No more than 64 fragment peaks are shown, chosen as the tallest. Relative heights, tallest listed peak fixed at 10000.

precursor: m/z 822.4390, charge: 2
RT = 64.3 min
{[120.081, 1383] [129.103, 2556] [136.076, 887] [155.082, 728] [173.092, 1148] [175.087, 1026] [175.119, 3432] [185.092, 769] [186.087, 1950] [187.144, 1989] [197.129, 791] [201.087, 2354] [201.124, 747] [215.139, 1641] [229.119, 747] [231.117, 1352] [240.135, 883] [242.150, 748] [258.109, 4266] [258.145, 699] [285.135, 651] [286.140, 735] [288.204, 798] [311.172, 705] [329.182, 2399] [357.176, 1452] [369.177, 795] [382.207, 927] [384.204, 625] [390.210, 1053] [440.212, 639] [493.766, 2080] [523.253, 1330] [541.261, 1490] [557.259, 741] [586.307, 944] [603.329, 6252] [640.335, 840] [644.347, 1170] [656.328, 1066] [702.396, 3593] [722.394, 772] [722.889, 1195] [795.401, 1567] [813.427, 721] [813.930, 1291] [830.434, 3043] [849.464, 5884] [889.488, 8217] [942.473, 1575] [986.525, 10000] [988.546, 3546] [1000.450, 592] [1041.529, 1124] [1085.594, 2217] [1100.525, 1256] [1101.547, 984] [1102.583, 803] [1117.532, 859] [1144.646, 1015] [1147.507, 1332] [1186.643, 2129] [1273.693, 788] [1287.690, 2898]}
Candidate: AEGVTTVHFVPSMLR
Confidence: fairly confident
Mods: none
Elemental formula: C73H118N20O21S
Calculated mass: 1642.8501 Da
Error: +8.1 ppm
Protein: Non-ribosomal peptide synthetase/polyketide synthase (MXAN_3779, Q1D5W2)
Observed mass: 1642.863 Da
Order not fixed by the main ion series: A1-E2, P11-M13
Peak identities: y1 175.119; y2 288.204; y5 603.329; y6 702.396; y7 849.464; y8 986.525; y8 2+ 493.766; y9 1085.594; y10 1186.643; y11 1287.690; y11 2+ 644.347; y13 2+ 722.394; b2 201.087; b3 258.109; b4 357.176; b8 795.401; b9 942.473; b10 1041.529; y5-NH3 586.307; b5-H2O 440.212; b6-H2O 541.261; b7-H2O 640.335; a2 173.092; a4 329.182; precursor-H2O 2+ 813.427; PS internal 185.092; VP internal 197.129; VT internal 201.124; GVT-H2O internal 240.135; GVT internal 258.145; HF internal 285.135; EGV internal 286.140; VHF internal 384.204; immonium F 120.081; y13 2+ M+1 722.889; precursor-H2O 2+ M+1 813.930

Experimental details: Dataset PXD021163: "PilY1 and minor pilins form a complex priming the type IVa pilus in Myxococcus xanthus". The analysed material came from Myxococcus xanthus DK 1622. Proteins were digested with trypsin. Acquired on Q Exactive.